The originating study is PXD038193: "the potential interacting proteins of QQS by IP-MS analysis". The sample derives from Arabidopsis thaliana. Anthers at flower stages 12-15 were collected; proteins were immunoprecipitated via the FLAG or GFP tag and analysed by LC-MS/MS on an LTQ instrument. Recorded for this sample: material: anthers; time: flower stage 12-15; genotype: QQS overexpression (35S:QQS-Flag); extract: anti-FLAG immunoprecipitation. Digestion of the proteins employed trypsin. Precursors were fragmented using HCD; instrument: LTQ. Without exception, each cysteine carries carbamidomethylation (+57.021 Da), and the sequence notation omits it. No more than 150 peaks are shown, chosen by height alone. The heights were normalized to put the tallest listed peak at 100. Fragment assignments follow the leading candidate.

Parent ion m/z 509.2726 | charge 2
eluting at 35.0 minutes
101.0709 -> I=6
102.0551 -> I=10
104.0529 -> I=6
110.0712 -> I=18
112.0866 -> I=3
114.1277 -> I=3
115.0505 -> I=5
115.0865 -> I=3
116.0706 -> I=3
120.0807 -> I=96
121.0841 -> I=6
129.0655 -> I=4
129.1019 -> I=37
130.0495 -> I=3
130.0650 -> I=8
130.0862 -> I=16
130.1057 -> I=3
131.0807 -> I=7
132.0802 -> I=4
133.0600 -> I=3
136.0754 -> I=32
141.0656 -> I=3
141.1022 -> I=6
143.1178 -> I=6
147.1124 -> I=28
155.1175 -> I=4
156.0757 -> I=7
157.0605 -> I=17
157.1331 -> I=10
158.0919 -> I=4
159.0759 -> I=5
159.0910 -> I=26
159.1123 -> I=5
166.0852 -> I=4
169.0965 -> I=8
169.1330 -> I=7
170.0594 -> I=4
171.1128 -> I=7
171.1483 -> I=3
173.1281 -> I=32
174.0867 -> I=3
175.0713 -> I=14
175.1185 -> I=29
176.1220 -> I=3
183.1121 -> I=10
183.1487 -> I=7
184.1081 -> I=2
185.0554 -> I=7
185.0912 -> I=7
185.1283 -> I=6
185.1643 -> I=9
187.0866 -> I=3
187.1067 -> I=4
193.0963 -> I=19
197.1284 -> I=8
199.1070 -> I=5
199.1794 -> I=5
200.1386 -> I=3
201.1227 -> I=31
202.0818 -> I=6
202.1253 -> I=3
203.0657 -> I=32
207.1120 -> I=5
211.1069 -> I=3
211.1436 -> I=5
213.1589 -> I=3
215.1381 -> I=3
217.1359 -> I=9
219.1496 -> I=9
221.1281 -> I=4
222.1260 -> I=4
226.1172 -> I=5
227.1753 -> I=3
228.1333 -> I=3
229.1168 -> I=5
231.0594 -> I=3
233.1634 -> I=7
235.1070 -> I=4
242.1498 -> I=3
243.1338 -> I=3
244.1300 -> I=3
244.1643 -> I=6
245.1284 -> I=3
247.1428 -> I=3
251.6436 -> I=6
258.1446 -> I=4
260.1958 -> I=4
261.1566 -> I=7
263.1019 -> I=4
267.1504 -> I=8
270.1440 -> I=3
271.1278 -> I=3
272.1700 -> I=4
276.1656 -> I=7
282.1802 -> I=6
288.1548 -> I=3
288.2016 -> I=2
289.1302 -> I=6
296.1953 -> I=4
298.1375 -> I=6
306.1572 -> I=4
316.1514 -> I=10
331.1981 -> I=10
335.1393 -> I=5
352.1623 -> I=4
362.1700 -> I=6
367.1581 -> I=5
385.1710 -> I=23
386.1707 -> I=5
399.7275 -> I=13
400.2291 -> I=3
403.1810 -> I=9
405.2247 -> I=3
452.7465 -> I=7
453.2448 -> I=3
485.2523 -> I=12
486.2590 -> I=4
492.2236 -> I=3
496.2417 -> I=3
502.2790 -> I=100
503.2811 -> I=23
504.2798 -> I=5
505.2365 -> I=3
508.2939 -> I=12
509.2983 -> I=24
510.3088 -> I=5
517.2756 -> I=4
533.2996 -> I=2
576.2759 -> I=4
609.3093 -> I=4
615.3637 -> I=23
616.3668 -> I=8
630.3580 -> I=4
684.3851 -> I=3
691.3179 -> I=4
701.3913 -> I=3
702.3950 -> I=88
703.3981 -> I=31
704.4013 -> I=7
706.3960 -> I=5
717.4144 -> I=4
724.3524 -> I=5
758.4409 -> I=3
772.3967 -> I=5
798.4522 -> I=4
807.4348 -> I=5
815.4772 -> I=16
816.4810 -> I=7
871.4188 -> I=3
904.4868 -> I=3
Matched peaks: 175.1185 is y1; 306.1572 is y2; 405.2247 is y3; 502.2790 is y4; 251.6436 is y4 2+; 615.3637 is y5; 702.3950 is y6; 815.4772 is y7; 203.0657 is b2; 316.1514 is b3; 403.1810 is b4; 158.0919 is y1-NH3; 289.1302 is y2-NH3; 485.2523 is y4-NH3; 684.3851 is y6-H2O; 798.4522 is y7-NH3; 399.7275 is y7-NH3 2+; 185.0554 is b2-H2O; 298.1375 is b3-H2O; 385.1710 is b4-H2O; 175.0713 is a2; 288.1548 is a3; 104.0529 is imm(M); 112.0866 is imm(R-NH3); 176.1220 is y1 isotope; 386.1707 is b4-H2O isotope; 400.2291 is y7-NH3 2+ isotope; 486.2590 is y4-NH3 isotope; 503.2811 is y4 isotope; 504.2798 is y4 2nd isotope; 616.3668 is y5 isotope; 703.3981 is y6 isotope; 704.4013 is y6 2nd isotope; 816.4810 is y7 isotope
ID: SDISLPVMR, probability 99%
Mods: none | Molecular formula: C43H76N12O14S | Calculated mass: 1016.5325 Da | Bond coverage: 7 of 8 | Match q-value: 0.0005 | Precursor neutral mass: 1016.531 Da